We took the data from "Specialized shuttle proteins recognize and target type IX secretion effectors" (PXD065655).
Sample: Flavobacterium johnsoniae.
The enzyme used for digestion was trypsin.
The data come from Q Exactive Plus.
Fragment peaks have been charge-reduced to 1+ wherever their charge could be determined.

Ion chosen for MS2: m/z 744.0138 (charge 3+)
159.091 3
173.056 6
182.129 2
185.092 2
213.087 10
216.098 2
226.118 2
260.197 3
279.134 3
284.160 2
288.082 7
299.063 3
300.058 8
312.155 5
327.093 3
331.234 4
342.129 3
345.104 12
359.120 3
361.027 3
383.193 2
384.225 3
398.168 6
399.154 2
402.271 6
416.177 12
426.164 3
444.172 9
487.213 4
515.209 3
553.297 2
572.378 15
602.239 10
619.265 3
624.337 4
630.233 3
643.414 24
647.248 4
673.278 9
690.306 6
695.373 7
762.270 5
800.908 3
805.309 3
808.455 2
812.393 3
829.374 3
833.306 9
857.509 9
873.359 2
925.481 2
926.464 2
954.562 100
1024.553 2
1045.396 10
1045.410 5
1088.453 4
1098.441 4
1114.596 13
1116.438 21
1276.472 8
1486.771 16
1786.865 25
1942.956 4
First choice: DGDGVADKDD(cam)AC(cam)PDVAGLAALK (medium) or DGDGVADKD(cam)DAC(cam)PDVAGLAALK (very low)
Precursor neutral mass: 2229.020 Da
Fragment assignments, taking the likeliest candidate:
260.20: y2
331.23: y3
402.27: y4
572.38: y6
643.41: y7
857.51: y9
954.56: y10
1114.60: y11
800.91: y15++
1786.87: y17
1942.96: y19
173.06: b2
288.08: b3
345.10: b4
444.17: b5
515.21: b6
630.23: b7
873.36: b9
1045.41: b10
1116.44: b11
1276.47: b12
327.09: b4-H2O
426.16: b5-H2O
1098.44: b11-H2O
416.18: a5
487.21: a6
602.24: a7
1088.45: a11
185.09: internal PD-CO
213.09: internal PD
312.16: internal PDV
359.12: internal DD(cam)A
383.19: internal PDVA
553.30: internal PDVAGL